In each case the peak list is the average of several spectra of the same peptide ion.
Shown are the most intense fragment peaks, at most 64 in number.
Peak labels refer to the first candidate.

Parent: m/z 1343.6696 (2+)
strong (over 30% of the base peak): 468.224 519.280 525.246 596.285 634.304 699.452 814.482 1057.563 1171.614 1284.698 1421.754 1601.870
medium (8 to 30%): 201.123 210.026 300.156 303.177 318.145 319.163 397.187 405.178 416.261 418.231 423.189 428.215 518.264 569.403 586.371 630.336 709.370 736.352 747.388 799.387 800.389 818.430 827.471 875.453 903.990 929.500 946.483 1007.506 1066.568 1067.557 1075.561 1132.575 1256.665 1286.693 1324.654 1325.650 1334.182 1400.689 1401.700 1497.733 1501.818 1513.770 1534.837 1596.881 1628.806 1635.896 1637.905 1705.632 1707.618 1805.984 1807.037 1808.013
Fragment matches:
ion	m/z
y6	699.45
y13	1421.75
y12	1284.70
y7	814.48
y11	1171.61
y10	1057.56
y15	1635.90
b4-H2O	405.18
y5	586.37
y14	1534.84
y17	1805.98
y15++	818.43
y21++	1132.58
b4	423.19
y2	303.18
b3-H2O	318.15
y3	416.26
b14-H2O	1497.73
y8	929.50
b5-H2O	518.26
Candidate: ATYSIN(+0.98)N(+0.98)DGITLHLNGADDLGLIQR
Match confidence: near certain
Monoisotopic mass: 2685.3246 Da | Share of listed intensity explained: 36% | Protein: Peptidase B (pepB, P37095) | Taxon: Escherichia coli | Stretches of unproven order: A1-S4, I5-D8, G9-I10, G16-A17, G21-L22, Q24-R25

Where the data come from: The sample analysed here came from Escherichia coli. Ion dissociation was performed by HCD.